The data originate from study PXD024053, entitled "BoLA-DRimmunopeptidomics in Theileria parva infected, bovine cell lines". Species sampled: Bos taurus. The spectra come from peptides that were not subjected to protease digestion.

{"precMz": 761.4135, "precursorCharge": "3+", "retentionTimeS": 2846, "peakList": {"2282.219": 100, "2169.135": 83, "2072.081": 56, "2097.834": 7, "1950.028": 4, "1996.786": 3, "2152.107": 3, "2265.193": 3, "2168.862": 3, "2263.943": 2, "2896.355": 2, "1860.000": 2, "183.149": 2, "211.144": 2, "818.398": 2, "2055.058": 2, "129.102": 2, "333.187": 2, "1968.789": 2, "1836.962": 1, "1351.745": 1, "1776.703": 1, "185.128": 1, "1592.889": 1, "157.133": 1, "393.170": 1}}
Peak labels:
333.187 → y3 +GRT
818.398 → y7
1860.000 → y16
2072.081 → y18 +PD
2169.135 → y19 +P
211.144 → b2 +IP
1592.889 → b14
1950.028 → b17 +LED
2055.058 → y18-NH3
2152.107 → y19-NH3
183.149 → a2
2282.219 → p
Putative peptide: IPPDQQRLIFAGKQLEDGRT
Est. probability: 90%
PTMs: none; Formula: C100H164N30O31; Calculated monoisotopic mass: 2281.2179 Da; Precursor error: +0.3 ppm; Neutral mass: 2281.219 Da; Order not fixed by the main ion series: P3-D4, Q5-K13, L15-D17, G18-T20